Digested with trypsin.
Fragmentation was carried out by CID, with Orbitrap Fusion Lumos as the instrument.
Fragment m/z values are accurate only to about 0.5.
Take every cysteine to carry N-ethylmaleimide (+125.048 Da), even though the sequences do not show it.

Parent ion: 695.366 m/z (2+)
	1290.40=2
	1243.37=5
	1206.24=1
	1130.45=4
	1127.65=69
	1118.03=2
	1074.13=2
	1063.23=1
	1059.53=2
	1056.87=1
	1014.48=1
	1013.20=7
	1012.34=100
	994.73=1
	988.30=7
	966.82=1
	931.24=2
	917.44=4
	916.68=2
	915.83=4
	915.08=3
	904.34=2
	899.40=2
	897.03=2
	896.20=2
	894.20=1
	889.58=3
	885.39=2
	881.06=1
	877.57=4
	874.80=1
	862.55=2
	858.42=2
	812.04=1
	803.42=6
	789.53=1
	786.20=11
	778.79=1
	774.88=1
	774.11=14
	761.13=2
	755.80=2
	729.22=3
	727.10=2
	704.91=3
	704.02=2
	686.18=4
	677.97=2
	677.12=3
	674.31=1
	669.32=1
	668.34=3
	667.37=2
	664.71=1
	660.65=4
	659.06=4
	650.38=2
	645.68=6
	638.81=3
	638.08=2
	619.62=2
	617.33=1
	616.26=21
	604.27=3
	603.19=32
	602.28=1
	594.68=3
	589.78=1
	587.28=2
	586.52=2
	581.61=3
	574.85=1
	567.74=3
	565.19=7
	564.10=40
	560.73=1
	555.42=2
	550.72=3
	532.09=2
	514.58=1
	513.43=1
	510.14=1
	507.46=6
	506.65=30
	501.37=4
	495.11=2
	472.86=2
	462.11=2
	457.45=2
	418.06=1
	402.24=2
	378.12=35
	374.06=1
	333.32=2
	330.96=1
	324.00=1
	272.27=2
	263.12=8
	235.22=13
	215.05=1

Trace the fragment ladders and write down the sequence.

With a charge of 2+, the precursor at m/z 695.366 amounts to 1388.717 Da as a neutral molecule.

The y series is read from the C-terminus and starts from water plus a proton (19.018):
y? 501.37: +482.35 = a gap (residues unknown)
y? 616.26: +114.89 = D
y? 729.22: +112.96 = L/I
y? 786.20: +56.98 = G
y? 1012.34: +226.14 = maybe E + P, or L/I + L/I; order not shown
y? 1127.65: +115.31 = D
Final y -> MH+: 262.07 = maybe D + F, or D + M(+15.99), or M + M, or V + Y; order not shown

Reading the b ions from the N-terminus, with a proton (1.007) as the start:
b2 263.12: +262.11 = maybe D + F, or D + M(+15.99), or M + M, or V + Y; order not shown
b3 378.12: +115.00 = D
b? 774.11: +395.99 = a gap (residues unknown)
b? 988.30: +214.19 = maybe D + V, or L/I + T; order not shown
b? 1130.45: +142.15 = a gap consistent with A + A
b? 1243.37: +112.92 = L/I
Last b ion to MH+ minus water: 128.34 = K/Q

Between the cleavages of b 988.30 and y 501.37, by the precursor mass: 98.94 = V

These singly charged ions give only part of the sequence: <gap 262.11>D<gap 226.14>GLDV<gap 142.15>L(K/Q). Leu and Ile weigh the same, so both are written L.

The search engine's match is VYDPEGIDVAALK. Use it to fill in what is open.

Gap 262.11 -> VY (262.132)
Gap 226.14 -> PE (226.095)
Gap 142.15 -> AA (142.074)
The whole peptide comes to 1388.719 Da, against 1388.717 measured.

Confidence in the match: 99%
Marked peaks: y(5) at 501.37; y(6) at 616.26; y(7) at 729.22; y(8) at 786.20; y(10) at 1012.34; y(10)++ at 506.65; y(11) at 1127.65; y(11)++ at 564.10; b(2) at 263.12; b(3) at 378.12; b(7) at 774.11; b(9) at 988.30; b(11) at 1130.45; b(12) at 1243.37; a(2) at 235.22; y(6) isotope at 617.33; y(10) isotope at 1013.20